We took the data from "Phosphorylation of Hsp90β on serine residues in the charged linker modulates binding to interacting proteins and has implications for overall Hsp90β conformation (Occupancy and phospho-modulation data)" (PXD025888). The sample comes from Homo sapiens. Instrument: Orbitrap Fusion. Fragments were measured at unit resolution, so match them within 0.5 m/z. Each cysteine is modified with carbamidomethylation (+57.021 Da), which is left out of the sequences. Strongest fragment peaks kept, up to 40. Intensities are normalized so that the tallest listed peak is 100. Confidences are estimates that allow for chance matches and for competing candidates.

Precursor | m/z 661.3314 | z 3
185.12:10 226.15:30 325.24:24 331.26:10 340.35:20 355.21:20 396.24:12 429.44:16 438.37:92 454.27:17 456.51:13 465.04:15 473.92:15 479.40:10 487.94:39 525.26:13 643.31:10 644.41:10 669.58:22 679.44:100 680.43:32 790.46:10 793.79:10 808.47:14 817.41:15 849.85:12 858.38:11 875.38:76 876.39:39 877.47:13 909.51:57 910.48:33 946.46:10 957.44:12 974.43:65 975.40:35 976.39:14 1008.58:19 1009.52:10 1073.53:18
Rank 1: K[Label:13C(6)15N(2)]GHEENGDVVTEPQVAEK[Label:13C(6)15N(2)]
Confidence: 99%
Other candidates: none
Precursor mass error: +0.0 ppm
Cleavages seen: 9 of 17
Neutral mass: 1980.972 Da
Fragment ions: 355.21 is y3 | 454.27 is y4 | 679.44 is y6 | 340.35 is y6++ | 808.47 is y7 | 909.51 is y8 | 1008.58 is y9 | 331.26 is b3 | 875.38 is b8 | 438.37 is b8++ | 974.43 is b9 | 487.94 is b9++ | 1073.53 is b10 | 849.85 is b16++ | 790.46 is y7-H2O | 817.41 is y15-H2O++ | 858.38 is b8-NH3 | 957.44 is b9-NH3 | 643.31 is b12-H2O++ | 680.43 is y6 isotope | 876.39 is b8 isotope | 910.48 is y8 isotope | 975.40 is b9 isotope | 1009.52 is y9 isotope